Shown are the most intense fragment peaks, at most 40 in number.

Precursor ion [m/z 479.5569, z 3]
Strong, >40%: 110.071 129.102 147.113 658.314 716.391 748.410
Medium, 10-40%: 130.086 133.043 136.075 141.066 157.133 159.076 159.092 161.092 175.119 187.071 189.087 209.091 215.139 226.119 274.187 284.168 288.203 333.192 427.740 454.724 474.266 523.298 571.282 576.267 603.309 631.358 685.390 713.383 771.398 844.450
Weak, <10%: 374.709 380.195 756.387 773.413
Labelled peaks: 175.119 is y1, 523.298 is y4, 748.410 is y6, 374.709 is y6++, 454.724 is y7++, 576.267 is y10++, 187.071 is b2, 159.076 is a2, 133.043 is Imm-C(cam), 136.075 is Imm-Y
Call: GEVGADC[Carbamidomethyl]PQGYKR, probability 0.99
Monoisotopic mass: 1435.6514 Da
Intensity explained: 24%
Bonds covered: 6 of 12
Measured neutral mass: 1435.649 Da

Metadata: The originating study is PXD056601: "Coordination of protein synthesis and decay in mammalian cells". Source organism: Mus musculus. Proteins were proteolysed with trypsin. Acquisition details: instrument Orbitrap Exploris 480, fragmentation HCD.